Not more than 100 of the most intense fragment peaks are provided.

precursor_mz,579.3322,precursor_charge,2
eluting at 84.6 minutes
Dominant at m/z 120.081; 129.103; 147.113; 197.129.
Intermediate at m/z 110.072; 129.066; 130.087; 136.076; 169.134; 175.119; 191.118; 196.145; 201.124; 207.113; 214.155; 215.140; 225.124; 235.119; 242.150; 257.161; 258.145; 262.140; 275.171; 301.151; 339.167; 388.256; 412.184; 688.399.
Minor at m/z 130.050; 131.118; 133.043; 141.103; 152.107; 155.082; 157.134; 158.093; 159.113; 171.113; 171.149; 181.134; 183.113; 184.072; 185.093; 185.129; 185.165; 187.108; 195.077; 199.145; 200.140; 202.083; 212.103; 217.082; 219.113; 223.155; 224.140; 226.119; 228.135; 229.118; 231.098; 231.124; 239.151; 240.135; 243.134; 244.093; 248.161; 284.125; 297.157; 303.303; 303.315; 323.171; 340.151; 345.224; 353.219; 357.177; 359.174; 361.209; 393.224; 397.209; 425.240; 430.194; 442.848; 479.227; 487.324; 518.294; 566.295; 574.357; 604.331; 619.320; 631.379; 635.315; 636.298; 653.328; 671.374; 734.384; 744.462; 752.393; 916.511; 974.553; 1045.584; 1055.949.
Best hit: QIDLNSVLQK (very high, 99%)
Modified residues: none
Chemical formula: C50H88N14O17
Calculated monoisotopic mass: 1156.6452 Da
Precursor mass error: +4.0 ppm
Share of listed intensity explained: 33%
Protein: Ribonuclease T2-B (Rnaset2b, C0HKG6)
Position in protein: 148-157
Precursor neutral mass: 1156.650 Da
Order taken from the database: Q1-I2
Assignments: y1-H2O (129.10); y1 (147.11); y1-NH3 (130.09); a2 (214.16); y2-NH3 (258.15); y3 (388.26); b2 (242.15); y2 (275.17); int. NSV (301.15); b2-NH3 (225.12); y6 (688.40); b3-H2O (339.17); y2-H2O (257.16); y8 (916.51); b6-H2O (653.33); int. DLNS (430.19); b3-NH3 (340.15); y5 (574.36); b2-H2O (224.14); b7-H2O (752.39); b3 (357.18); y6-NH3 (671.37); b5-H2O (566.30); y4 (487.32)

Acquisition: The sample comes from Mus musculus. Experimental condition: strain: C57BL/6J; material: isolated lung alveolar type 2 cells; genotype: wild type (WT/CreERT). Proteins were subjected to digestion with trypsin. Peptides were fragmented with HCD and the spectra were recorded on Q Exactive HF.